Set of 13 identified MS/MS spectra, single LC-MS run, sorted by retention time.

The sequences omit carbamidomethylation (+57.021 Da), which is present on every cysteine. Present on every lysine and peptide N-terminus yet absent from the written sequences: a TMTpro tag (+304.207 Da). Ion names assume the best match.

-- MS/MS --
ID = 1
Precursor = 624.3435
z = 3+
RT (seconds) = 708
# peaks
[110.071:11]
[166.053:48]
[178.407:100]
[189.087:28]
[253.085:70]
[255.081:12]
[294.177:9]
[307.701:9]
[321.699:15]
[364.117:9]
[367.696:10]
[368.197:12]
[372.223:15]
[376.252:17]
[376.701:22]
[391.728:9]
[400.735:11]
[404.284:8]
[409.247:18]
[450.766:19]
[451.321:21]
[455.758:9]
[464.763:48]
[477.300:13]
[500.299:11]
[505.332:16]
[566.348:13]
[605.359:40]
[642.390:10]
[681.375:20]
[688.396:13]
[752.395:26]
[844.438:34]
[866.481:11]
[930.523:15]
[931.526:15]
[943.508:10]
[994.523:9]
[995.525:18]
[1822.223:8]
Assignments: immonium H (110.071) | b(3)^2 (321.699) | b(4)^2 (372.223) | b(5)-H2O^2 (391.728) | b(5)^2 (400.735) | b(1) (404.284) | y(1) (451.321) | b(6)-H2O^2 (455.758) | b(6)^2 (464.763) | b(2) (505.332) | y(2) (566.348) | b(3) (642.390) | y(3) (681.375) | y(4) (844.438) | y(5) (943.508)
Sequence: VTHTGQVYDDK
Match confidence: almost certain, 99%
Modifications: only the fixed ones
Bond coverage: 10 of 10
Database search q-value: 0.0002
Organism: Homo sapiens

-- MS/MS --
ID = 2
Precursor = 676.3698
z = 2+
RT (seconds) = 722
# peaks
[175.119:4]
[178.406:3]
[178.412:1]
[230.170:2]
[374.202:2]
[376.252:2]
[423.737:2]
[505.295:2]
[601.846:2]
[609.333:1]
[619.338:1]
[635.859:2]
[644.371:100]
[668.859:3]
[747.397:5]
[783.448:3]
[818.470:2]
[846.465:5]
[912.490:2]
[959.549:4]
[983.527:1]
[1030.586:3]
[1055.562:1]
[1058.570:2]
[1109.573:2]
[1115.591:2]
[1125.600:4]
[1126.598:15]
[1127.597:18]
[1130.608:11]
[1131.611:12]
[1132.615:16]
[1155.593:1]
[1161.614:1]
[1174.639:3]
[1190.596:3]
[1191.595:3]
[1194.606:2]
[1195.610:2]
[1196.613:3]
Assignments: y(1) (175.119) | b(1) (376.252) | b(2) (505.295) | b(3) (619.338) | parent-CH4SO^2 (644.371) | b(4) (747.397) | y(7)-CH4SO (783.448) | a(5) (818.470) | b(5) (846.465) | y(8)-CH4SO (912.490) | b(6) (959.549) | b(7) (1030.586)
Sequence: AENQVLAM[Oxidation]R
Match confidence: highly likely, 90%
Modifications: oxidation on M8
Bond coverage: 8 of 8
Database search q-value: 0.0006
Organism: Homo sapiens

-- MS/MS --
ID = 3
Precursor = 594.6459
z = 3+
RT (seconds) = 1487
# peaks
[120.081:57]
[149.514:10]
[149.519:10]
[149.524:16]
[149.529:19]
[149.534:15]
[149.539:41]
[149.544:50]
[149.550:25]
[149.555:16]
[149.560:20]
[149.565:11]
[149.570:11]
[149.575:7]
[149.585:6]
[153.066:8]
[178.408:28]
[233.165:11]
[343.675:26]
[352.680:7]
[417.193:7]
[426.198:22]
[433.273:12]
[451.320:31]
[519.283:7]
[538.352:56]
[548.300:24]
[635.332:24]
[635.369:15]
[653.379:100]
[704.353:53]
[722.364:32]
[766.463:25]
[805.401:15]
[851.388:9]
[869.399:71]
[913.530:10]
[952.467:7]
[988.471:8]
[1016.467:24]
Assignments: immonium F (120.081) | b(1) (433.273) | y(1) (451.320) | y(2) (538.352) | b(2) (548.300) | b(3) (635.332) | y(3)-H2O (635.369) | y(3) (653.379) | b(4)-H2O (704.353) | b(4) (722.364) | y(4) (766.463) | b(5)-CH4SO (805.401) | b(5)-H2O (851.388) | b(5) (869.399) | y(5) (913.530) | b(6)-CH4SO (952.467) | a(6) (988.471) | b(6) (1016.467)
Sequence: QDSSM[Oxidation]FLDSK
Match confidence: almost certain, 99%
Modifications: oxidation on M5
Bond coverage: 9 of 9
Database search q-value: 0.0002
Organism: Homo sapiens

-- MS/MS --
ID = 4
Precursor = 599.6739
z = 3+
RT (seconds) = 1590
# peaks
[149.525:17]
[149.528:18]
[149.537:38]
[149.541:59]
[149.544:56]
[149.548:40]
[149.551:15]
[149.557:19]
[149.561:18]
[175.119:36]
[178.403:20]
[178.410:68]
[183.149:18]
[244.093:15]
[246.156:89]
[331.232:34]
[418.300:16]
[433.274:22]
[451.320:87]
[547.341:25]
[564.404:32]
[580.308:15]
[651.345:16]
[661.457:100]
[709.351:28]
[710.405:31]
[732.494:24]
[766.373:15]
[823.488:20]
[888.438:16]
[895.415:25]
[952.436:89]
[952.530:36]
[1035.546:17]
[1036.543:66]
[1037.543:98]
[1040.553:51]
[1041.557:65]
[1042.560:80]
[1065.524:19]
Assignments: internal-GEG (244.093) | y(3)^2 (331.232) | b(1) (433.274) | y(1) (451.320) | y(2) (564.404) | b(2) (580.308) | y(3) (661.457) | b(3) (709.351) | y(4) (732.494) | b(4) (766.373) | b(6)-CH4SO (888.438) | b(5) (895.415) | b(6) (952.436) | b(7) (1065.524)
Sequence: QM[Oxidation]EGEGIAPIK
Match confidence: almost certain, 99%
Modifications: oxidation on M2
Bond coverage: 10 of 10
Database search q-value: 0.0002
Organism: Homo sapiens

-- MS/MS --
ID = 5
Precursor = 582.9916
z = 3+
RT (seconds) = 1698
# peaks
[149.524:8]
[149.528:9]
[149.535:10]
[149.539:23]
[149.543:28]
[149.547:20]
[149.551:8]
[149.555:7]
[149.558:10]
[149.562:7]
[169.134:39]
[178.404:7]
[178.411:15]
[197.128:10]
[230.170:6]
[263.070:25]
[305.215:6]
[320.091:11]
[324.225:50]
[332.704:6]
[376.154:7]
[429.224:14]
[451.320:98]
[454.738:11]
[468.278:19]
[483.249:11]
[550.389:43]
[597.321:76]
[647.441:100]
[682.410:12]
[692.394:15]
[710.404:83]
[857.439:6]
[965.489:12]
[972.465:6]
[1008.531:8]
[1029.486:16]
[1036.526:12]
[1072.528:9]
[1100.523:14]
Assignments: internal-PV-CO (169.134) | internal-PV (197.128) | internal-M[Oxidation]D (263.070) | cleaved tag (305.215) | internal-M[Oxidation]DG (320.091) | y(3)^2 (324.225) | internal-IM[Oxidation]D (376.154) | y(1) (451.320) | b(1) (468.278) | y(2) (550.389) | b(2) (597.321) | y(3) (647.441) | a(3) (682.410) | b(3)-H2O (692.394) | b(3) (710.404) | b(4) (857.439) | b(6)-CH4SO (965.489) | b(5) (972.465) | b(6) (1029.486) | b(7)-CH4SO (1036.526) | a(7) (1072.528) | b(7) (1100.523)
Sequence: YEIM[Oxidation]DGAPVK
Match confidence: almost certain, 99%
Modifications: oxidation on M4
Bond coverage: 9 of 9
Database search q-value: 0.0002
Organism: Homo sapiens

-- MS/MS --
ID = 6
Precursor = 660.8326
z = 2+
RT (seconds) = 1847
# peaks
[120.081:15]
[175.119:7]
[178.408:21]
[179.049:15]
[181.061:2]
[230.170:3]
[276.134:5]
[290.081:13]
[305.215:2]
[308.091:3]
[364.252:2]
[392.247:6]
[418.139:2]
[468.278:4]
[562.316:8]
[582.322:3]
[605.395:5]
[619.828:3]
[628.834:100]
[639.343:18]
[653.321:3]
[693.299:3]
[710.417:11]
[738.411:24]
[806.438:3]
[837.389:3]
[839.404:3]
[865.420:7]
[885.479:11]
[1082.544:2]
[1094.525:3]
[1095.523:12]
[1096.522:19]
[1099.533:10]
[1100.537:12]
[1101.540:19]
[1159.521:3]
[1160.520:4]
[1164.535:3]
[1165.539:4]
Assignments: immonium F (120.081) | y(1) (175.119) | cleaved tag (305.215) | a(1) (364.252) | b(1) (392.247) | parent-CH4SO^2 (628.834) | b(5)-CH4SO (806.438) | y(7)-CH4SO (865.420) | b(7)-CH4SO (1082.544)
Sequence: SPM[Oxidation]SFFER
Match confidence: highly likely, 90%
Modifications: oxidation on M3
Bond coverage: 2 of 7
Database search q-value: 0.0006
Organism: Homo sapiens

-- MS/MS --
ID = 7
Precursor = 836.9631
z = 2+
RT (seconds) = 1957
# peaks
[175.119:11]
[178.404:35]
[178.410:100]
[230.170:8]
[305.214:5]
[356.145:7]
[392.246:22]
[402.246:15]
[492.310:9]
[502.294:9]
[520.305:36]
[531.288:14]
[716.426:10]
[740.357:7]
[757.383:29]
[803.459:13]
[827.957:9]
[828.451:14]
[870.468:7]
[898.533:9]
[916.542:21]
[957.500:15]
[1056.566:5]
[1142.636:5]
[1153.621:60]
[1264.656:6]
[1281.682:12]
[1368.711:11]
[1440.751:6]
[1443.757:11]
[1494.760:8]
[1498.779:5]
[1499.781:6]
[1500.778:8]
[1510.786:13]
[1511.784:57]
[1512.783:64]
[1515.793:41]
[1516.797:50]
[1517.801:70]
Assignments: y(1) (175.119) | cleaved tag (305.214) | internal-PEE (356.145) | b(1) (392.246) | y(3) (402.246) | a(2) (492.310) | b(2)-H2O (502.294) | b(2) (520.305) | y(4) (531.288) | b(4) (716.426) | y(6)-NH3 (740.357) | y(6) (757.383) | b(5) (803.459) | parent-H2O^2 (827.957) | parent-NH3^2 (828.451) | y(7) (870.468) | b(6)-H2O (898.533) | b(6) (916.542) | y(8) (957.500) | y(9) (1056.566) | b(8) (1142.636) | y(10) (1153.621) | y(11)-NH3 (1264.656) | y(11) (1281.682)
Sequence: SQPVSLPEELNR
Match confidence: almost certain, 99%
Modifications: only the fixed ones
Bond coverage: 9 of 11
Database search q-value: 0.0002
Organism: Homo sapiens

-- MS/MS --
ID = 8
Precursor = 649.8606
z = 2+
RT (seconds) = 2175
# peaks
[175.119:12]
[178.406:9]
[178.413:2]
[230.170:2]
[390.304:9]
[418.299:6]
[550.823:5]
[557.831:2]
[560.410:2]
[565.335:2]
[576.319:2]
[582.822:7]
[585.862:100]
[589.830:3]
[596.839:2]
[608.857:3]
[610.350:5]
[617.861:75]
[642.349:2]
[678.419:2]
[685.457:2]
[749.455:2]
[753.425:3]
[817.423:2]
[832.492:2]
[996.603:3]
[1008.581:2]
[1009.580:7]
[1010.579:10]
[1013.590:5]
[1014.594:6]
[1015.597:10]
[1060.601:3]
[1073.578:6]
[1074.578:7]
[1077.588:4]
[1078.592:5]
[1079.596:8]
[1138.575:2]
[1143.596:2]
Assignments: y(1) (175.119) | a(1) (390.304) | b(1) (418.299) | b(2) (565.335) | parent-CH4SO^2 (617.861) | b(3) (678.419) | b(4)-CH4SO (685.457) | b(4) (749.455) | y(7)-CH4SO (817.423) | b(5)-CH4SO (832.492) | b(6) (1009.580) | b(7)-CH4SO (1060.601)
Sequence: IM[Oxidation]IAM[Oxidation]LDR
Match confidence: highly likely, 90%
Modifications: oxidation on M2 and oxidation on M5
Bond coverage: 6 of 7
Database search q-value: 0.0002
Organism: Homo sapiens

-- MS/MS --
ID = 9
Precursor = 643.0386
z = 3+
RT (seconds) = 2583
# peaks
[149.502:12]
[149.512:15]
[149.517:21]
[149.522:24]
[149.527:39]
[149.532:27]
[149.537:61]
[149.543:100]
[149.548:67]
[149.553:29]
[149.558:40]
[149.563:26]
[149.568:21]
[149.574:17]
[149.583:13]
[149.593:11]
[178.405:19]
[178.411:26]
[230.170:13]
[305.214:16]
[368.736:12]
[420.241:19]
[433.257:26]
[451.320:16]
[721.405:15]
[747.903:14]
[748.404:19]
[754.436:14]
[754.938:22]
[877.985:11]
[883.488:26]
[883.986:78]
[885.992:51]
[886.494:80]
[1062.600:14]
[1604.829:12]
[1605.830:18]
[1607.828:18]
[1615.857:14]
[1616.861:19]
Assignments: cleaved tag (305.214) | y(3)^2 (368.736) | b(1) (420.241) | y(4)^2 (433.257) | y(1) (451.320) | b(4) (721.405) | y(10)^2 (754.436) | y(10)^2 M+1 (754.938) | b(7) (1062.600)
Sequence: DISTILDEERK
Match confidence: highly likely, 90%
Modifications: only the fixed ones
Bond coverage: 5 of 10
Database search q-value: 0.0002
Organism: Homo sapiens

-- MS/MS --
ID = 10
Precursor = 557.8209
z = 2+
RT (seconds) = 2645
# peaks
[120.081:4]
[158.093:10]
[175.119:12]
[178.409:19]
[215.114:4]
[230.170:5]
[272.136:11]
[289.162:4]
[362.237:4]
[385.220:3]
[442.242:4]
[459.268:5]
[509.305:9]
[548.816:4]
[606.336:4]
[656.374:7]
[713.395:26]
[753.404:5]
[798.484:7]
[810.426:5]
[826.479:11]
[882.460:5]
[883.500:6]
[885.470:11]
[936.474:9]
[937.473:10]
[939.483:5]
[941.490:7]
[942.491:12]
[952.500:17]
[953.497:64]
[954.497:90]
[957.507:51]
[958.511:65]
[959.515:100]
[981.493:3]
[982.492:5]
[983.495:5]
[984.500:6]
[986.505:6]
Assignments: immonium F (120.081) | y(1)-NH3 (158.093) | y(1) (175.119) | y(2)-NH3 (215.114) | y(3)-NH3 (272.136) | y(3) (289.162) | b(1) (362.237) | y(4)-NH3 (385.220) | y(5)-NH3 (442.242) | y(5) (459.268) | b(2) (509.305) | parent-H2O^2 (548.816) | y(6) (606.336) | b(3) (656.374) | b(4) (713.395) | y(7) (753.404) | a(5) (798.484) | b(5) (826.479) | b(6) (883.500)
Sequence: GFFGLGGR
Match confidence: almost certain, 99%
Modifications: only the fixed ones
Bond coverage: 7 of 7
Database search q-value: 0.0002
Organism: Homo sapiens

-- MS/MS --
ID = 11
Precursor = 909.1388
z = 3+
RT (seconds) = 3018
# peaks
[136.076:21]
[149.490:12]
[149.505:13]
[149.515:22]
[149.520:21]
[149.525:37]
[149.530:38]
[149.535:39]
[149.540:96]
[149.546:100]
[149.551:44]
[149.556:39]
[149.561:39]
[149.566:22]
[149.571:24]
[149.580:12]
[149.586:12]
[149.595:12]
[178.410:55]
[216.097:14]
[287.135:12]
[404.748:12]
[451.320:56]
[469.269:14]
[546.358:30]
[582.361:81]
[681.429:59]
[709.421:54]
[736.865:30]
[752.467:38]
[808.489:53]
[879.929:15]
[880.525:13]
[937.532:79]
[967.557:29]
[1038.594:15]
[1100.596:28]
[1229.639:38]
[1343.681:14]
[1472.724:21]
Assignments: immonium Y (136.076) | internal-SQ (216.097) | internal-SQA (287.135) | y(1) (451.320) | b(3) (546.358) | y(2) (582.361) | y(3) (681.429) | b(4) (709.421) | y(4) (752.467) | b(5) (808.489) | y(5) (880.525) | b(6) (937.532) | y(6) (967.557) | y(7) (1038.594) | b(7) (1100.596) | b(8) (1229.639) | b(9) (1343.681) | b(10) (1472.724)
Sequence: GLAYVEYENESQASQAVMK
Match confidence: almost certain, 99%
Modifications: only the fixed ones
Bond coverage: 15 of 18
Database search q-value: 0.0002
Organism: Homo sapiens

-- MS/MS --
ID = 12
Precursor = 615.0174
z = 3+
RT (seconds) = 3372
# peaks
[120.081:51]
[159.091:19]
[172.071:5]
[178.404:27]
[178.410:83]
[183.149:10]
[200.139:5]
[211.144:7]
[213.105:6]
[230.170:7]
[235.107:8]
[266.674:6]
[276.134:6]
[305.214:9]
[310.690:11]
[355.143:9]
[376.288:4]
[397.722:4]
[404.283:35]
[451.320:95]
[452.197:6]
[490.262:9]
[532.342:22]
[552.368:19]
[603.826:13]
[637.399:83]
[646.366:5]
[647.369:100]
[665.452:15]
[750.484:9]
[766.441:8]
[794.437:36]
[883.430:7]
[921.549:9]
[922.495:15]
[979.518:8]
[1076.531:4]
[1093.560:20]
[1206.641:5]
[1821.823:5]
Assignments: immonium F (120.081) | immonium W (159.091) | internal-GN (172.071) | internal-FQ (276.134) | cleaved tag (305.214) | y(2)-NH3^2 (310.690) | a(1) (376.288) | b(1) (404.283) | y(1) (451.320) | b(2) (532.342) | y(2) (637.399) | b(3) (647.369) | y(3) (750.484) | a(4) (766.441) | b(4) (794.437) | y(5) (921.549) | b(5) (922.495) | b(6) (979.518) | b(7)-NH3 (1076.531) | b(7) (1093.560) | b(8) (1206.641)
Sequence: VQDFQGNLWK
Match confidence: almost certain, 99%
Modifications: only the fixed ones
Bond coverage: 9 of 9
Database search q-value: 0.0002
Organism: Homo sapiens

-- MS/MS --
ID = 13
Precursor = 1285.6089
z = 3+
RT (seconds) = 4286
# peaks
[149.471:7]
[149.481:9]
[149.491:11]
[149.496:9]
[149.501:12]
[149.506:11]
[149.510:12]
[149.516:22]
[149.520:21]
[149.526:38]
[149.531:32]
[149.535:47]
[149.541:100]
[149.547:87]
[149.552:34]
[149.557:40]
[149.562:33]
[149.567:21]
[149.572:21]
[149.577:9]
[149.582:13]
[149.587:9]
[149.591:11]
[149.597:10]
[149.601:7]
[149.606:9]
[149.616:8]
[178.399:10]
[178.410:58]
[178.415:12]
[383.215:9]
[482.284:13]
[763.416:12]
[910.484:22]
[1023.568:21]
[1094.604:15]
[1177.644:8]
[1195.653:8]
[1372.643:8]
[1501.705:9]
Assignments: y(3) (383.215) | y(4) (482.284) | b(4) (763.416) | b(5) (910.484) | b(6) (1023.568) | b(7) (1094.604) | b(8)-H2O (1177.644) | b(8) (1195.653) | y(13) (1372.643)
Sequence: ITEDFIATYQANYGFSNDGASSSTANVEDVHAR
Match confidence: highly likely, 90%
Modifications: only the fixed ones
Bond coverage: 8 of 32
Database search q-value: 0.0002
Organism: Homo sapiens

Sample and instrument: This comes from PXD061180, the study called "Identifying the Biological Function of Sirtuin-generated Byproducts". Taxon: Homo sapiens. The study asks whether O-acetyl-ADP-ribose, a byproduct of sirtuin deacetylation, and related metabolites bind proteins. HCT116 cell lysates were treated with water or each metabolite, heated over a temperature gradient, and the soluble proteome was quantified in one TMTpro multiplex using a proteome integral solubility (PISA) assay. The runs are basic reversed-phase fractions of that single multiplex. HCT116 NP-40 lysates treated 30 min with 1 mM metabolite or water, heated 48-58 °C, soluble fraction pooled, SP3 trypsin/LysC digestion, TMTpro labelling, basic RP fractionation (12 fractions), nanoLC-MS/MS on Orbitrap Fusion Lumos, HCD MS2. The sample: strain: HCT116; material: cell lysate; extract: soluble fraction after 48-58 °C heat gradient; multiplexed treatments: water control, O-acetyl-ADP-ribose, ADP-ribose, nicotinamide, NAD, AMP (1 mM each). The proteins had been digested by trypsin. Setup: Orbitrap Fusion Lumos, HCD.